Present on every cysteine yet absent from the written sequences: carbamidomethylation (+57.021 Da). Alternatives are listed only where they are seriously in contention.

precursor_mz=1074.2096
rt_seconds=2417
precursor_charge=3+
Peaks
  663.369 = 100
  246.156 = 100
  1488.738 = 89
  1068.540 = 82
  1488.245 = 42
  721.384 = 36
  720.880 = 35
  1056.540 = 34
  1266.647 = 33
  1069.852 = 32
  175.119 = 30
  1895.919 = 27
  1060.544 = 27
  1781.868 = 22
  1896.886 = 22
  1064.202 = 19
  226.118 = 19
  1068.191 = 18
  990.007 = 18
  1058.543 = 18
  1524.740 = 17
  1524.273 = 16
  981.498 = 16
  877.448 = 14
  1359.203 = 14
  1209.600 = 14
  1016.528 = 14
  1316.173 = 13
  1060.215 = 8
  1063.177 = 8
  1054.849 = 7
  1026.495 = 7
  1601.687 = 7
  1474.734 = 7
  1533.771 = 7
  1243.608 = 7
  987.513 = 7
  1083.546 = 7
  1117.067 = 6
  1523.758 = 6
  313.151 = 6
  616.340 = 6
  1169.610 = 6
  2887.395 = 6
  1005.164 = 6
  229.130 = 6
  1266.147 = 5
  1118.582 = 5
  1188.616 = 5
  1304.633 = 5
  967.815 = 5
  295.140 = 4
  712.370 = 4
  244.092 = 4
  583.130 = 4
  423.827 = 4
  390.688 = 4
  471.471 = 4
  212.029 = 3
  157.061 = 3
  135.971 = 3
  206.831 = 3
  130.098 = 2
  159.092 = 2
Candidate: SSSPQSVLWNRPQPSEDRLPSQQGLAEAR (prob. 90%)
Modifications: none; Molecular formula: C136H218N44O47; Calculated mass: 3219.6021 Da; Cleavages seen: 9 of 28; Protein's organism: Homo sapiens; Neutral mass: 3219.607 Da; Residues whose order the peaks leave open: S1-R11, P12-Q13, P14-E16, P20-Q23, G24-E27
Peak annotations:
- 663.369: y_12²⁺
- 246.156: y_2
- 1488.738: b_27²⁺ M+1
- 1068.540: p-NH3³⁺
- 1488.245: b_27²⁺
- 721.384: y_13²⁺ M+1
- 720.880: y_13²⁺
- 1056.540: y_10
- 175.119: y_1
- 1895.919: b_17
- 226.118: internal PQ
- 1068.191: p-H2O³⁺
- 990.007: y_18²⁺
- 981.498: y_18-NH3²⁺
- 877.448: y_16²⁺
- 1359.203: y_24-NH3²⁺
- 1209.600: y_21-NH3²⁺
- 1026.495: b_18²⁺
- 1523.758: b_28²⁺
- 313.151: internal SPQ
- 616.340: y_6
- 1169.610: y_11
- 229.130: y_2-NH3
- 1266.147: y_22-NH3²⁺
- 295.140: internal SPQ-H2O
- 712.370: y_13-NH3²⁺
- 244.092: b_3-H2O
- 157.061: b_2-H2O
- 159.092: imm(W)

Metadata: The sample was obtained from Homo sapiens. Which fragmentation method? HCD.